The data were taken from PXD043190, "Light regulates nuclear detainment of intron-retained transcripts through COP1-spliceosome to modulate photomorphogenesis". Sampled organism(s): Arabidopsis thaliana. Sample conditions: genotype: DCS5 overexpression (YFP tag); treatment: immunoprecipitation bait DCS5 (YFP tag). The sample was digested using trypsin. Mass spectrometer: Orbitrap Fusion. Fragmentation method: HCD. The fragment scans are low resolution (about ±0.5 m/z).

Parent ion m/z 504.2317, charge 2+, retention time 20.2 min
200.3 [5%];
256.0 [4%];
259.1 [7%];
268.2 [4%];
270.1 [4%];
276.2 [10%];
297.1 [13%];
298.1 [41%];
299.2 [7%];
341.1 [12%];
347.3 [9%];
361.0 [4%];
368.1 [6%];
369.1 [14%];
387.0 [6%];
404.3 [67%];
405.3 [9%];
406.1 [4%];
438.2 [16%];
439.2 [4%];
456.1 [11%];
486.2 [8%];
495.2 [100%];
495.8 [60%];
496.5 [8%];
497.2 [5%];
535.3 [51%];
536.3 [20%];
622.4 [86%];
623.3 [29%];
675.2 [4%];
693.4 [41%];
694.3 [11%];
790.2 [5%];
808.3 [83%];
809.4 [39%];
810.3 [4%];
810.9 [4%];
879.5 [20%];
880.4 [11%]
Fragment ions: y2 +TR 276.2; y3 +A 347.3; y4 +G 404.3; y5 +M 535.3; y5^2+ 268.2; y6 +S 622.4; y7 +A 693.4; y8 +D 808.3; y9 +A 879.5; b2 +QA 200.3; b3-18 297.1; b3-17 298.1; b4-18 368.1; b4-17 369.1; precursor-18^2+ 495.2; y4 isotope 405.3; y5 isotope 536.3; y6 isotope 623.3; y7 isotope 694.3; y8 isotope 809.4; y9 isotope 880.4
Peptide candidates:
  QADASMGATR (prob. 99%)
Modified residues: none
Chemical formula: C38H66N14O16S
Theoretical neutral mass: 1006.4502 Da
Explained intensity: 79%
Bonds covered: 8 of 9
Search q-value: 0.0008
Order not fixed by the main ion series: T9-R10